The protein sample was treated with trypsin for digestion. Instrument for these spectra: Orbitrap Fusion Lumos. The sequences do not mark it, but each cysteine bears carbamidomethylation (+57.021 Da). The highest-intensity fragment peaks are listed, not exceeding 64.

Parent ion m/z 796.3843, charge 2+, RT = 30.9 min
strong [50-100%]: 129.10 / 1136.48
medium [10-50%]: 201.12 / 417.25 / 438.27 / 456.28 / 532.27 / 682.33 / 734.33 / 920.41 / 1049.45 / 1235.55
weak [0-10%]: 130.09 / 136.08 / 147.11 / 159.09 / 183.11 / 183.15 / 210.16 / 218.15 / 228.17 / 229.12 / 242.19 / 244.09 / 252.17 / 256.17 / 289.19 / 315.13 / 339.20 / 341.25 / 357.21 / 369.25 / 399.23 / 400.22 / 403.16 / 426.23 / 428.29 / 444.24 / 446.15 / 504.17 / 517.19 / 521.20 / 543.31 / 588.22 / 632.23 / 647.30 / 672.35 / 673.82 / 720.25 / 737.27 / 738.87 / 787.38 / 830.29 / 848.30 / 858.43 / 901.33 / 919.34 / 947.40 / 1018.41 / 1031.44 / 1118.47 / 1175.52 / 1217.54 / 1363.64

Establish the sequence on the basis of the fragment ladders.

Charge 2+ and m/z 796.3843 put the neutral mass of the precursor at 1590.754 Da.

With water plus a proton (19.018) as the starting point, the y ladder from the C-terminus reads:
y1 147.11: +128.09 = K
y2 218.15: +71.04 = A
y3 289.19: +71.04 = A
y4 417.25: +128.06 = Q
y5 532.27: +115.02 = D
y6 647.30: +115.03 = D
y7 734.33: +87.03 = S
y8 920.41: +186.08 = W
y9 1049.45: +129.04 = E
y10 1136.48: +87.03 = S
y11 1235.55: +99.07 = V
y12 1363.64: +128.09 = K
From the last y ion to the intact peptide (MH+): 228.12 = a gap that may be D + L/I, or E + V (this step gives no order)

Reading the b ions from the N-terminus, with a proton (1.007) as the start:
b2 229.12: +228.11 = a gap that may be D + L/I, or E + V, or M + P (this step gives no order)
b3 357.21: +128.09 = K
b4 456.28: +99.07 = V
b5 543.31: +87.03 = S
b6 672.35: +129.04 = E
b7 858.43: +186.08 = W
b(n) 1175.52: +317.09 = an unread stretch

So far the sequence reads (228.11 Da)KVSEWSDDQAAK, with masses in place of the unread parts.

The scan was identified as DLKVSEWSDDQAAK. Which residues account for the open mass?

228.11: DL, 228.111 by calculation
Total: 1590.753 Da calculated, 1590.754 Da from the precursor.

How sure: very high, 99%
Peak identities: 129.10 is y1-H2O; 130.09 is y1-NH3; 147.11 is y1; 159.09 is immonium W; 201.12 is a2; 218.15 is y2; 228.17 is internal KV; 229.12 is b2; 242.19 is internal LK; 244.09 is internal DQ; 289.19 is y3; 315.13 is internal DQA; 339.20 is b3-H2O; 341.25 is internal LKV; 357.21 is b3; 399.23 is y4-H2O; 400.22 is y4-NH3; 403.16 is internal SEW; 417.25 is y4; 428.29 is a4; 438.27 is b4-H2O; 444.24 is internal KVSE; 446.15 is internal SDDQ; 456.28 is b4; 504.17 is internal WSDD; 532.27 is y5; 543.31 is b5; 647.30 is y6; 672.35 is b6; 673.82 is y12-NH3(2+); 682.33 is y12(2+); 734.33 is y7; 738.87 is y13(2+); 787.38 is precursor-H2O(2+); 858.43 is b7; 920.41 is y8; 1031.44 is y9-H2O; 1049.45 is y9; 1118.47 is y10-H2O; 1136.48 is y10; 1175.52 is b10; 1217.54 is y11-H2O; 1235.55 is y11; 1363.64 is y12